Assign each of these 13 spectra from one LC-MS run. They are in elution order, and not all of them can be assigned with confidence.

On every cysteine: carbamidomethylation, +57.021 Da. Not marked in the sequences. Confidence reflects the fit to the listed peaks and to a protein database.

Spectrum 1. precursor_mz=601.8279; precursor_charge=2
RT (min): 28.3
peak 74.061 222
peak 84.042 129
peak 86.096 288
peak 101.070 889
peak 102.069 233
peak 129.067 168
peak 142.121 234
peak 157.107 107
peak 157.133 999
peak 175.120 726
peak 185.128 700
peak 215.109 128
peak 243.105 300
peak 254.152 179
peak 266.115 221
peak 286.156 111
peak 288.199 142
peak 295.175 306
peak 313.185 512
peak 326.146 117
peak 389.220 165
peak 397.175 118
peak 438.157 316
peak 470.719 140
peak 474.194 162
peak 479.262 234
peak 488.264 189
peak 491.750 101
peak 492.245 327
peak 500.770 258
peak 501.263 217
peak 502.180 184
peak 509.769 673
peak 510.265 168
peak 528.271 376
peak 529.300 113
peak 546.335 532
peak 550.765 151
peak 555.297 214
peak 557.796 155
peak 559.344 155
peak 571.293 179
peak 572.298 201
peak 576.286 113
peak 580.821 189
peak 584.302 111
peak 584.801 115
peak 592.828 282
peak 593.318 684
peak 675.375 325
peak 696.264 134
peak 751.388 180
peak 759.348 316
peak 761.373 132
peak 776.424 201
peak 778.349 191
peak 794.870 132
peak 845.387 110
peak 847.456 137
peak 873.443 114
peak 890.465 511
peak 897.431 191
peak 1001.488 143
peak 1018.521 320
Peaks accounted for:
  175.120 y1
  288.199 y2
  546.335 y4
  675.375 y5
  776.424 y6
  890.465 y7
  1018.521 y8
  509.769 y8(2+)
  185.128 b2
  313.185 b3
  528.271 b5
  157.107 y1-H2O
  529.300 y4-NH3
  873.443 y7-NH3
  1001.488 y8-NH3
  500.770 y8-H2O(2+)
  501.263 y8-NH3(2+)
  557.796 y9-NH3(2+)
  295.175 b3-H2O
  510.265 b5-H2O
  897.431 b8-H2O
  157.133 a2
  592.828 precursor-H2O(2+)
  593.318 precursor-NH3(2+)
  243.105 int QN
  74.061 Imm-T
  86.096 Imm-L/I
  101.070 Imm-Q
Suggested sequence: ALQNTESK[+43.0058]IR (confidence 85%); else another sequence or form (confidence 15%)
Theoretical neutral mass: 1201.6415 Da | Mass error: -0.2 ppm | Residues the ladder does not order: A1-L2, S7-K8

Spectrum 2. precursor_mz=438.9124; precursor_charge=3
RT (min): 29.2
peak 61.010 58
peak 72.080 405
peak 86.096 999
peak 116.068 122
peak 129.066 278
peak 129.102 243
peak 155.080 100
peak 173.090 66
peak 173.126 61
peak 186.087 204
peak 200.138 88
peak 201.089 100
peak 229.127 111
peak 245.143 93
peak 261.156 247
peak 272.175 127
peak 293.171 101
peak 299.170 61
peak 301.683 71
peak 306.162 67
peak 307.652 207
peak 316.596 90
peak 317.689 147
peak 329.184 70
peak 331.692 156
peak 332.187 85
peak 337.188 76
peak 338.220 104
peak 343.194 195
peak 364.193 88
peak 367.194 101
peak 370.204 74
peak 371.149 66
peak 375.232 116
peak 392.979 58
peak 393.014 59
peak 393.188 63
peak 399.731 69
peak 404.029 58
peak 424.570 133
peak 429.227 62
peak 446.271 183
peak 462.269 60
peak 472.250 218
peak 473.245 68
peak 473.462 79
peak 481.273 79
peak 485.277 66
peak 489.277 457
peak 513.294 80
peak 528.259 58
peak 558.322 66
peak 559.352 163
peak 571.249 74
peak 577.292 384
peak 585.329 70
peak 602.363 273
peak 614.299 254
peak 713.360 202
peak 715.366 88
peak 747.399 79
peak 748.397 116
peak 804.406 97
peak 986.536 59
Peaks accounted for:
  261.156 y3
  489.277 y5
  245.143 y5(2+)
  602.363 y6
  301.683 y6(2+)
  986.536 y10
  201.089 b2
  329.184 b3
  614.299 b6
  307.652 b6(2+)
  713.360 b7
  129.102 y1-H2O
  472.250 y5-NH3
  585.329 y6-NH3
  293.171 y6-NH3(2+)
  173.090 a2
  155.080 int PG
  72.080 Imm-V
  86.096 Imm-L/I
Suggested sequence: AEKPGMVIGK[+43.0058]GGK (confidence 90%)
Theoretical neutral mass: 1313.7126 Da | Mass error: +2.1 ppm | Residues the ladder does not order: A1-E2, P4-M6, G9-K10, G11-K13

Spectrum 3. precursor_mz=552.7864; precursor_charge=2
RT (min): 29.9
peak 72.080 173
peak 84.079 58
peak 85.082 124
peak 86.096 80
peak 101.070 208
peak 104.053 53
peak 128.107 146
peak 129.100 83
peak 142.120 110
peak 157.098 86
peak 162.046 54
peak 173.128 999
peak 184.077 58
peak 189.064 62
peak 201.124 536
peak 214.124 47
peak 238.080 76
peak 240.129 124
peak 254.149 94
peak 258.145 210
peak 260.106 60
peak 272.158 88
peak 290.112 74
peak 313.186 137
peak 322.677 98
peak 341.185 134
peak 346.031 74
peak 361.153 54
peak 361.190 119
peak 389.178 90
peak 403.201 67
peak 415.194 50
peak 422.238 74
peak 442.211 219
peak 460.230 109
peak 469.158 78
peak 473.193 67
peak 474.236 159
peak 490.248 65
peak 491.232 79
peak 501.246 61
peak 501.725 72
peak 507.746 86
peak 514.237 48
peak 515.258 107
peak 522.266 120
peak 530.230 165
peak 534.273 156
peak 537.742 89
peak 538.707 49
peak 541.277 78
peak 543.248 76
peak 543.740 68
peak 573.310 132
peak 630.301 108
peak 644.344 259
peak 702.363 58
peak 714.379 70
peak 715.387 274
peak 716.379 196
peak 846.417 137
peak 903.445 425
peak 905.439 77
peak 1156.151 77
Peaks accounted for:
  403.201 y3
  474.236 y4
  573.310 y5
  644.344 y6
  322.677 y6(2+)
  715.387 y7
  846.417 y8
  903.445 y9
  201.124 b2
  258.145 b3
  389.178 b4
  460.230 b5
  442.211 b5-H2O
  173.128 a2
  361.190 a4
  157.098 int VG
  260.106 int GMA
  313.186 int AAVA
  72.080 Imm-V
  104.053 Imm-M
Suggested sequence: TVGMAAVANNR as its M+1 isotope (confidence 99%)
Theoretical neutral mass: 1102.5553 Da | Residues the ladder does not order: T1-V2, N9-R11

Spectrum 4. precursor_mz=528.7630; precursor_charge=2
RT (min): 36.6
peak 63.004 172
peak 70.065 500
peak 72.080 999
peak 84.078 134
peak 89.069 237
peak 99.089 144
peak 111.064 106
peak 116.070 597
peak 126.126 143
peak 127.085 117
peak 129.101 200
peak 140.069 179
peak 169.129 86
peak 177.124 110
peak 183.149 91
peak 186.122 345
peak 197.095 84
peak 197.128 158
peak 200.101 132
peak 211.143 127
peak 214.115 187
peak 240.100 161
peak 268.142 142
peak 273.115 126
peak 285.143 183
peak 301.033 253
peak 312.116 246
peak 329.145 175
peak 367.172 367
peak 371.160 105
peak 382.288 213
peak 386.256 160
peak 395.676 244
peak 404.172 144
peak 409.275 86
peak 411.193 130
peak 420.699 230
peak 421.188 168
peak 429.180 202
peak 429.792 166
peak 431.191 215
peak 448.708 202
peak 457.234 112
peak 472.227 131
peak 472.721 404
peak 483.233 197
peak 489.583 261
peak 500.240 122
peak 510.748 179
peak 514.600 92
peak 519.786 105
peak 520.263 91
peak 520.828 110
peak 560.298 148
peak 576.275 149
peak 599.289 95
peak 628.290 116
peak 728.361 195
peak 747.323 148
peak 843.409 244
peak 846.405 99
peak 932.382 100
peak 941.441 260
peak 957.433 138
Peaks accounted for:
  116.070 y1
  411.193 y4
  728.361 y7
  843.409 y8
  957.433 y9
  214.115 b2
  329.145 b3
  420.699 b8(2+)
  941.441 b9
  197.095 b2-NH3
  312.116 b3-NH3
  186.122 a2
  367.172 int AHGT
  70.065 Imm-P
  72.080 Imm-V
Suggested sequence: VNDFVAHGTP (confidence 90%)
Theoretical neutral mass: 1055.5036 Da | Mass error: +7.4 ppm | Peptide ends: one end was not made by the enzyme | Residues the ladder does not order: F4-A6, H7-G8

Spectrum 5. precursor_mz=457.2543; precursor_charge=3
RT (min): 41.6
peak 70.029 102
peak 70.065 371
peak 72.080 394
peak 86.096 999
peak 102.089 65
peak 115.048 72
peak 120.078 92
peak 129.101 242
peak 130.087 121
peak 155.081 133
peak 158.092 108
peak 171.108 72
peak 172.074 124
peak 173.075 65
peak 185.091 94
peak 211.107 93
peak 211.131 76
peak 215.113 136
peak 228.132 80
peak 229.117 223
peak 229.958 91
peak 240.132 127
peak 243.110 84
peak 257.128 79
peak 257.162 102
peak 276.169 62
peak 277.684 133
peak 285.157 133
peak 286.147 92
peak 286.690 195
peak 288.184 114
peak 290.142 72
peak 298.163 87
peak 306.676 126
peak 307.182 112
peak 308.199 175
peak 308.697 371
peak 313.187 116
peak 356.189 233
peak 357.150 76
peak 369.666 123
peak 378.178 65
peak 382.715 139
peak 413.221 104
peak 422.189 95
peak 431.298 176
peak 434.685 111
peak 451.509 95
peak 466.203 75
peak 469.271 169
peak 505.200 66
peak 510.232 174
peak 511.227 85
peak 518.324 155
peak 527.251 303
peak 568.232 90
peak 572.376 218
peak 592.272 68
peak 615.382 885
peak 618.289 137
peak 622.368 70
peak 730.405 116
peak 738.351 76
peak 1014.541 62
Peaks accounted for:
  431.298 y3
  518.324 y4
  615.382 y5
  308.199 y5(2+)
  730.405 y6
  1014.541 y9
  285.157 b3
  356.189 b4
  413.221 b5
  527.251 b6
  129.101 y1-H2O
  130.087 y1-NH3
  510.232 b6-NH3
  738.351 b8-NH3
  257.162 a3
  185.091 int PS
  228.132 int NL
  229.117 int LD
  243.110 int NAG
  357.150 int NAGN
  70.065 Imm-P
  72.080 Imm-V
  86.096 Imm-L/I
Suggested sequence: VANAGNLDPSK[+43.0058]IK (confidence 85%); else another sequence or form (confidence 15%)
Theoretical neutral mass: 1368.7361 Da | Mass error: +3.6 ppm | Residues the ladder does not order: V1-N3, K11-K13

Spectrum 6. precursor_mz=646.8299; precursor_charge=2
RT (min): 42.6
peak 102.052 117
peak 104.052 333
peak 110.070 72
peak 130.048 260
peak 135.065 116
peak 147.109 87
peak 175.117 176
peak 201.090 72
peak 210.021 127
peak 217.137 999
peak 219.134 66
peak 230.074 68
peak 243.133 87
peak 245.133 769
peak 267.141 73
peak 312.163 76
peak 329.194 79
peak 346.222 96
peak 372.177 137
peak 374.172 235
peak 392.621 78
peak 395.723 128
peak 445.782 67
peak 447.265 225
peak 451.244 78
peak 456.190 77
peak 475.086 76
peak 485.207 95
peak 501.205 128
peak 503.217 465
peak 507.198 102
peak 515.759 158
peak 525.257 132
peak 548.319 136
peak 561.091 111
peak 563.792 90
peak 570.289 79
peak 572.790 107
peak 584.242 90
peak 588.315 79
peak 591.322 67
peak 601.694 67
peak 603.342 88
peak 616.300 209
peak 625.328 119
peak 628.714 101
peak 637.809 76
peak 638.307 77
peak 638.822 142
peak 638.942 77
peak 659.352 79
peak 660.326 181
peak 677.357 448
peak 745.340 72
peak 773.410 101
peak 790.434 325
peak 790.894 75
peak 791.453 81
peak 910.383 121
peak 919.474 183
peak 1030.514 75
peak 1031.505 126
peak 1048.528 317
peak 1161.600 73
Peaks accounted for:
  175.117 y1
  346.222 y2
  447.265 y3
  548.319 y4
  677.357 y5
  790.434 y6
  395.723 y6(2+)
  919.474 y7
  1048.528 y8
  1161.600 y9
  245.133 b2
  374.172 b3
  503.217 b4
  616.300 b5
  745.340 b6
  329.194 y2-NH3
  659.352 y5-H2O
  660.326 y5-NH3
  773.410 y6-NH3
  451.244 y7-H2O(2+)
  1030.514 y8-H2O
  1031.505 y8-NH3
  515.759 y8-H2O(2+)
  572.790 y9-NH3(2+)
  485.207 b4-H2O
  217.137 a2
  638.307 precursor-NH3(2+)
  243.133 int LE
  372.177 int LEE
  104.052 Imm-M
Suggested sequence: MLEEIETTK[+43.0058]R (confidence 90%)
Theoretical neutral mass: 1291.6442 Da | Mass error: +0.8 ppm | Residues the ladder does not order: none

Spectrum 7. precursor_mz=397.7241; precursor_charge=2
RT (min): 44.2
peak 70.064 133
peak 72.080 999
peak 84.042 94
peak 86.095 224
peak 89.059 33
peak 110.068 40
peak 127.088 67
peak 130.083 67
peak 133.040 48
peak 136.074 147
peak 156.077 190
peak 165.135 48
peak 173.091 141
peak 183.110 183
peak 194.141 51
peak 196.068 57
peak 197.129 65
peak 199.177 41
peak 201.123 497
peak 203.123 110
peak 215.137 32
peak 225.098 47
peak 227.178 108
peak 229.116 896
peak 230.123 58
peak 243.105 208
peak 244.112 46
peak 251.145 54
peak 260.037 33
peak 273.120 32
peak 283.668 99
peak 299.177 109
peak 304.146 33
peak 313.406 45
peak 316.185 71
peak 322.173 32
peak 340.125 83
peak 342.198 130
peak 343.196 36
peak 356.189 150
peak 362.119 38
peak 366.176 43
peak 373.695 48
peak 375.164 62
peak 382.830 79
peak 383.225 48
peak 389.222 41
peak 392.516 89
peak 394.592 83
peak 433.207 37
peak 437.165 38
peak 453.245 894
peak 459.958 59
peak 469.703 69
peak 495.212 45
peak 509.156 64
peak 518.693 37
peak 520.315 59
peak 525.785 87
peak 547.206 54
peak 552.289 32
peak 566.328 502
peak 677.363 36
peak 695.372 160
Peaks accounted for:
  156.077 y1
  243.105 y2
  356.189 y3
  453.245 y4
  566.328 y5
  283.668 y5(2+)
  695.372 y6
  229.116 b2
  342.198 b3
  225.098 y2-H2O
  677.363 y6-H2O
  201.123 a2
  70.064 Imm-P
  72.080 Imm-V
  86.095 Imm-L/I
Suggested sequence: VEIPLSH (confidence 99%)
Theoretical neutral mass: 793.4334 Da | Mass error: +0.3 ppm | Peptide ends: one end was not made by the enzyme | Residues the ladder does not order: none

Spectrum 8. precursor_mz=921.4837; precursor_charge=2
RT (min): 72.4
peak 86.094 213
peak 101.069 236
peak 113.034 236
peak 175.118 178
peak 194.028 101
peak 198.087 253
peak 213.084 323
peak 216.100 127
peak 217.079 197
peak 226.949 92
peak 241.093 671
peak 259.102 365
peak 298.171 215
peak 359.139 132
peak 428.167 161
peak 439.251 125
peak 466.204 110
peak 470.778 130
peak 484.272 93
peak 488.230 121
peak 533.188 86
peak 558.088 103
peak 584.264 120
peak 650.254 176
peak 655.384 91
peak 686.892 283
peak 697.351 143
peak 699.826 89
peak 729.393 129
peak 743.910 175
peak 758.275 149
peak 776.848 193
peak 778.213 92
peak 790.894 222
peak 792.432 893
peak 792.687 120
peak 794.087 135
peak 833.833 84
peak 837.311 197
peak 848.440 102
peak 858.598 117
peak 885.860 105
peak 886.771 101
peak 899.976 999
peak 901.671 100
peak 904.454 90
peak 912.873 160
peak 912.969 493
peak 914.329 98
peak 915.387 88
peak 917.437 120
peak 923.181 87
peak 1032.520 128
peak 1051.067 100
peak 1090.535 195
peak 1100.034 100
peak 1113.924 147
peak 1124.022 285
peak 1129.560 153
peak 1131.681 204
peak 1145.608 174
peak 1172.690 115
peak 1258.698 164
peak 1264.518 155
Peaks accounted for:
  175.118 y1
  1032.520 y9
  1145.608 y10
  1258.698 y11
  743.910 y13(2+)
  792.432 y14(2+)
  259.102 b2
  584.264 b5
  697.351 b6
  241.093 b2-H2O
  912.969 precursor-NH3(2+)
  439.251 int PDIL
  86.094 Imm-L/I
  101.069 Imm-Q
Suggested sequence: [+43.0058]-SQPDILLDDDKVSVVR (confidence 35%); else another sequence or form (confidence 65%)

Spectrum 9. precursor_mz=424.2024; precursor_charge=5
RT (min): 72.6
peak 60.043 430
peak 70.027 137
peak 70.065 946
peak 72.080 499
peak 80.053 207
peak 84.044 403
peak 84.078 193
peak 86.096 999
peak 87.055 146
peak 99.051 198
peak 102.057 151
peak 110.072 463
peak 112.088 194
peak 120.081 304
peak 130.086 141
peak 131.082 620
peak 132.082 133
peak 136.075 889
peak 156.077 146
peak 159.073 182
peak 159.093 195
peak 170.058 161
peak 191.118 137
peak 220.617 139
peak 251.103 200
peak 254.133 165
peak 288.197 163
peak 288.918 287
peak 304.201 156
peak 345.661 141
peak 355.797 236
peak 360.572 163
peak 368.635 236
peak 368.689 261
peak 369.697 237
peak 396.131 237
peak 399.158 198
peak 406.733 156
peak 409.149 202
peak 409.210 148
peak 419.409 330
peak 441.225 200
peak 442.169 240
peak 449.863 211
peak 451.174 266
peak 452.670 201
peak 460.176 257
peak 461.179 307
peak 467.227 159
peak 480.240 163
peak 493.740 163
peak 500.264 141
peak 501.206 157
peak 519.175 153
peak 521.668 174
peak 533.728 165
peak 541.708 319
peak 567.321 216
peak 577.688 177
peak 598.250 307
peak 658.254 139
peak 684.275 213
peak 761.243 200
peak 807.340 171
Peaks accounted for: -
Suggested sequence: unidentified

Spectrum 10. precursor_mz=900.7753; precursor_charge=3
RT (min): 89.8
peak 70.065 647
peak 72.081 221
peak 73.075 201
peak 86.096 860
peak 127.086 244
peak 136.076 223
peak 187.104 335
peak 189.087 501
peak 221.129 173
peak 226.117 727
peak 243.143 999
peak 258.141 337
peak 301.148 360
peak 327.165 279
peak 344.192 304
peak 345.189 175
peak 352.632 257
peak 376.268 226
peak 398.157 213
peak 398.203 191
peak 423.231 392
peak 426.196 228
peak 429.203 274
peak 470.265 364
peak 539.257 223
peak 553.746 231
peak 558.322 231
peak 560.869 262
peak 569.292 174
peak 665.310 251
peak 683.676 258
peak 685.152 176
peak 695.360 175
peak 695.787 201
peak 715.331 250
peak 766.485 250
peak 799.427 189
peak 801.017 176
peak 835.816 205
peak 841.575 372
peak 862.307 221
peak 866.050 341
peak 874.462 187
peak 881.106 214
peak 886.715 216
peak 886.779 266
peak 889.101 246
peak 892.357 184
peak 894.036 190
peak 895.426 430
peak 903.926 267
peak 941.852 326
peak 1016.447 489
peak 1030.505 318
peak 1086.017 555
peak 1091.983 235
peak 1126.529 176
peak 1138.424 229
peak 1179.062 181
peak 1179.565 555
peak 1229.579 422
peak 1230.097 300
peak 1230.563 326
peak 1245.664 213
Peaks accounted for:
  423.231 y3
  1016.447 y8
  665.310 y11(2+)
  1086.017 y19(2+)
  1179.062 y21(2+)
  1229.579 y22(2+)
  243.143 b2
  344.192 b3
  1126.529 y20-H2O(2+)
  226.117 b2-NH3
  327.165 b3-NH3
  70.065 Imm-P
  72.081 Imm-V
  86.096 Imm-L/I
Suggested sequence: AK[+43.0058]TSVDNITEGLVELAPDHEDTFR (confidence 35%); else another sequence or form (confidence 65%)

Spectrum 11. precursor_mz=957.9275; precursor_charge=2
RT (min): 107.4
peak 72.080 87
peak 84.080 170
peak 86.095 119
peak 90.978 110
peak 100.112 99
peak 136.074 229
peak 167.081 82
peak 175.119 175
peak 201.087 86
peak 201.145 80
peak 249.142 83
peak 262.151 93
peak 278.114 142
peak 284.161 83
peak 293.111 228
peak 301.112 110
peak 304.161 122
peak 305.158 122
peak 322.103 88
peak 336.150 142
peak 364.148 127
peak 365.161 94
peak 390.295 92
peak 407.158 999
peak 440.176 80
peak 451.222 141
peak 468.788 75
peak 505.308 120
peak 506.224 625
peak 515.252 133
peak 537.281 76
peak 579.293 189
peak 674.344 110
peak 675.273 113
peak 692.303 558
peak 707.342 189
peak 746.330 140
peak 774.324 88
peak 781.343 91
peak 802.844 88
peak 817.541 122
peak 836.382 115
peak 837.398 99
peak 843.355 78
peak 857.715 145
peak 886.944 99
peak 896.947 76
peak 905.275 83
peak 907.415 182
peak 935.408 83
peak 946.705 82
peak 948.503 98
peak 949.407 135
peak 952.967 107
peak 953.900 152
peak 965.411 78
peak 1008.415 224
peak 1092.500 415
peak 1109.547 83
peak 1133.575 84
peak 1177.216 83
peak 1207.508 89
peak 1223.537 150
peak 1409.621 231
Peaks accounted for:
  175.119 y1
  304.161 y2
  451.222 y3
  579.293 y4
  707.342 y5
  836.382 y6
  907.415 y7
  1092.500 y9
  1223.537 y10
  1409.621 y11
  278.114 b2
  407.158 b3
  506.224 b4
  692.303 b5
  1008.415 b8
  746.330 y12-NH3(2+)
  949.407 precursor-NH3(2+)
  201.087 int AE
  293.111 int YE
  72.080 Imm-V
  136.074 Imm-Y
Suggested sequence: [+43.0058]-AYEVWMNAAEQQFER (confidence 90%)
Theoretical neutral mass: 1913.8366 Da | Mass error: +2.0 ppm | Residues the ladder does not order: A1-Y2, N7-A8

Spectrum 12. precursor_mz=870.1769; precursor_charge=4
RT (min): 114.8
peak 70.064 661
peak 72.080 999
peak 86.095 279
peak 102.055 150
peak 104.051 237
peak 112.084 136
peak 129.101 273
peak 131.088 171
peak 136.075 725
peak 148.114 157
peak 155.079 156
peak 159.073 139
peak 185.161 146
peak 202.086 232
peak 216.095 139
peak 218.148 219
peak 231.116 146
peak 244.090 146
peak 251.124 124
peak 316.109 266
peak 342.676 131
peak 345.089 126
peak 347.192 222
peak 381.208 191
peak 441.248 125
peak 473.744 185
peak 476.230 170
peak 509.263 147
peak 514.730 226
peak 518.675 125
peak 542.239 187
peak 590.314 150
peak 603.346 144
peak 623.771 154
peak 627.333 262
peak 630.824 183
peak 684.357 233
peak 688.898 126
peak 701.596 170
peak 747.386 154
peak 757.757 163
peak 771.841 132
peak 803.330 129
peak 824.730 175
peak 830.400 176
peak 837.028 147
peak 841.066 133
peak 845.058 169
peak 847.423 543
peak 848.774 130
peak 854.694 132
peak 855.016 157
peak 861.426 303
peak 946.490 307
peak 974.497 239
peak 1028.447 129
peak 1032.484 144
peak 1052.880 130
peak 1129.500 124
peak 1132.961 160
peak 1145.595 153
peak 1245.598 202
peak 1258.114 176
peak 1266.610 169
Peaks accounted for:
  218.148 y2
  347.192 y3
  476.230 y4
  747.386 y7
  861.426 y8
  974.497 y9
  1145.595 y10
  630.824 y11(2+)
  1266.610 y22(2+)
  627.333 b6
  684.357 b7
  847.423 b8
  946.490 b9
  129.101 y1-H2O
  1258.114 y22-NH3(2+)
  381.208 b4-H2O
  185.161 a2
  70.064 Imm-P
  72.080 Imm-V
  86.095 Imm-L/I
  102.055 Imm-E
  104.051 Imm-M
  136.075 Imm-Y
Suggested sequence: IVADEVGYVPLSEDTQQEMLDK[+43.0058]LNSAIEEAK (confidence 40%); else another sequence or form (confidence 60%)

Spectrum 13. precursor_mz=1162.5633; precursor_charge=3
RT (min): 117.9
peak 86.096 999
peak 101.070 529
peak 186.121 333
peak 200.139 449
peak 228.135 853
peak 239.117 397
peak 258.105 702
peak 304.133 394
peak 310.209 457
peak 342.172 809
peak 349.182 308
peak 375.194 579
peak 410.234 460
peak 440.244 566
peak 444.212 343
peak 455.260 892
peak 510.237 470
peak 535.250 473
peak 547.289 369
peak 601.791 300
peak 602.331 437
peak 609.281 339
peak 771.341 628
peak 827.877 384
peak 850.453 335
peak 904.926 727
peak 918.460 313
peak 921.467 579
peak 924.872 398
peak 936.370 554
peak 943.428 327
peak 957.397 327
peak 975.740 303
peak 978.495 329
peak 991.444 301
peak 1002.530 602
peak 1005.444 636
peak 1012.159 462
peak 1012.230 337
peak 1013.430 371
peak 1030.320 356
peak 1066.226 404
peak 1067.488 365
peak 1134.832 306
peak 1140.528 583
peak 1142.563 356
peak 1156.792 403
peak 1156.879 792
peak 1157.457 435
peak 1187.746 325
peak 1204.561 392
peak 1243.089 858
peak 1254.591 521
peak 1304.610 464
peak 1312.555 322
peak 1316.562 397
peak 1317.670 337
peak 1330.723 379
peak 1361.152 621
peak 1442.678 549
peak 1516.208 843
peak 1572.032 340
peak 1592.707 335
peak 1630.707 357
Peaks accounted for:
  535.250 y5
  1002.530 y10
  1317.670 y13
  904.926 y18(2+)
  1140.528 y23(2+)
  1254.591 y25(2+)
  1361.152 y27(2+)
  1442.678 y28(2+)
  1516.208 y29(2+)
  228.135 b2
  342.172 b3
  455.260 b4
  602.331 b5
  978.495 b8
  200.139 a2
  1156.879 precursor-NH3(3+)
  86.096 Imm-L/I
Suggested sequence: LNNLFYNVEVVEDAGVDPASIDSPSALVDAMAK with a sodium ion in place of a proton (+21.982 Da) (unlocalised) (confidence 40%); else another sequence or form (confidence 60%)

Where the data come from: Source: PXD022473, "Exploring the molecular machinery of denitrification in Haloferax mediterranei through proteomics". organism=Haloferax mediterranei ATCC 33500. Sample details: strain: R-4 (ATCC 33500); material: membrane fraction (detergent micelles); genotype: wild type; treatment: anaerobic with 50 mM nitrate (denitrifying); time: 6 days anaerobic incubation; medium: 20% salt water with 0.5% yeast extract; extract: Triton X-100 solubilised membrane proteins; method: reversed-phase peptide LC, positive ESI QTOF, Auto MS/MS. The protein sample was treated with trypsin for digestion. Note that fragmentation was by CID.